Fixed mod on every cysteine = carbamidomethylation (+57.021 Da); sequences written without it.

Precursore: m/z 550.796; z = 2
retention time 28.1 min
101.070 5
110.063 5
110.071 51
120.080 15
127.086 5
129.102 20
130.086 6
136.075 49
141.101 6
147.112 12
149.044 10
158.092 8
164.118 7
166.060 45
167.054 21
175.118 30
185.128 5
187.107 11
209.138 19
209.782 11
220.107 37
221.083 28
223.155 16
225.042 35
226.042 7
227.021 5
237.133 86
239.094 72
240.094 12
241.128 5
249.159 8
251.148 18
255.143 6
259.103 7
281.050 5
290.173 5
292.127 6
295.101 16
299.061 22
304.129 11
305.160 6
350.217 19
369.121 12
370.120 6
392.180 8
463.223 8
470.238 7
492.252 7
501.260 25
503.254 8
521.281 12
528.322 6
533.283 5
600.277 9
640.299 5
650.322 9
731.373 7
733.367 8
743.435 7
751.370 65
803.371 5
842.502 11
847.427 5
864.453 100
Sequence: VHLTEAQFR (near certain)
PTMs: none; Order not shown by the fragments: A6-F8
Peak assignments: 175.118 y1, 521.281 y4, 650.322 y5, 751.370 y6, 864.453 y7, 501.260 y8++, 237.133 b2, 350.217 b3, 158.092 y1-NH3, 305.160 y2-NH3, 733.367 y6-H2O, 847.427 y7-NH3, 492.252 y8-H2O++, 209.138 a2, 223.155 int. HL-CO, 251.148 int. HL, 101.070 immonium Q, 110.071 immonium H, 120.080 immonium F

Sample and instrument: Cleavage enzyme: trypsin. Data acquired on Q Exactive HF-X.